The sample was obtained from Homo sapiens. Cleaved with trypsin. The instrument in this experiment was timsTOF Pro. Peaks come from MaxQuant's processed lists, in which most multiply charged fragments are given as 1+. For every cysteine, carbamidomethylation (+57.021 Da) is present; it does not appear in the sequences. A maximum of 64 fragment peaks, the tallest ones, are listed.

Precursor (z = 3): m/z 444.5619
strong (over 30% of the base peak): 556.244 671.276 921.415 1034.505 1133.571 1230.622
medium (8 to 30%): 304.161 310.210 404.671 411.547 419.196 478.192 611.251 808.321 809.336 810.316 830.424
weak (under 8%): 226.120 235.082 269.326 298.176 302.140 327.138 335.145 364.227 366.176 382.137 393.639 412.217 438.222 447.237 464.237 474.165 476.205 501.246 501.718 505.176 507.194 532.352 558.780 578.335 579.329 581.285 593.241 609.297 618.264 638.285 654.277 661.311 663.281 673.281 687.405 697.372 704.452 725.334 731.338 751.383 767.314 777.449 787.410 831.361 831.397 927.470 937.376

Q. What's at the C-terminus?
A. Arginine [R].

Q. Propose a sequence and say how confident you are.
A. TPVLLHDHDER
Confidence: 99%

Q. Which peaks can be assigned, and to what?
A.
- b3, 298.18
- y2, 304.16
- int. PVL, 310.21
- y5-H2O²⁺, 327.14
- int. LHD, 366.18
- int. HDE, 382.14
- y6²⁺, 404.67
- y3, 419.20
- int. HDHD, 505.18
- y4, 556.24
- y9-NH3²⁺, 558.78
- y5, 671.28
- y6, 808.32
- y7, 921.42
- y8, 1034.51
- y9, 1133.57
- y10, 1230.62